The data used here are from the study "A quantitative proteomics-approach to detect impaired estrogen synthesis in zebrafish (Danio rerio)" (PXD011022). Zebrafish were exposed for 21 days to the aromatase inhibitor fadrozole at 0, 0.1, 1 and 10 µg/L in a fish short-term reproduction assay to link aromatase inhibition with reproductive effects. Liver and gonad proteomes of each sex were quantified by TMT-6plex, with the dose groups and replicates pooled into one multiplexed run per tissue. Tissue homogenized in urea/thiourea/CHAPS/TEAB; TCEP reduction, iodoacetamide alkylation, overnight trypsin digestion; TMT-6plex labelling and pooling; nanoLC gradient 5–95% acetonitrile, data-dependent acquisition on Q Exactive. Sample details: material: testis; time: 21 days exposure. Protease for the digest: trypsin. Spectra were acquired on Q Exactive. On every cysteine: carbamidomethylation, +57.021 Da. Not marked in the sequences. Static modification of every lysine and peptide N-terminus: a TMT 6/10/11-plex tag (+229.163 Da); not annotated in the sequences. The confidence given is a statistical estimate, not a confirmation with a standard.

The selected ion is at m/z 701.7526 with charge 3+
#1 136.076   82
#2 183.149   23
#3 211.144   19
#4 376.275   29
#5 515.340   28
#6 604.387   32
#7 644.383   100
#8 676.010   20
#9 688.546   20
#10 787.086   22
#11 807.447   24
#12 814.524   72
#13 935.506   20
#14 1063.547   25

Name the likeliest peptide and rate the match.
- TLAEYQQLIPLVEK (confidence 0.99)

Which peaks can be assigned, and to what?
* 136.076 = Imm-Y
* 183.149 = internal IP-CO
* 211.144 = internal IP
* 376.275 = y1
* 515.340 = b3
* 604.387 = y3
* 644.383 = b4
* 807.447 = b5
* 814.524 = y5
* 935.506 = b6

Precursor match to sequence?
The error is -1.6 ppm relative to the theoretical m/z of 701.7537.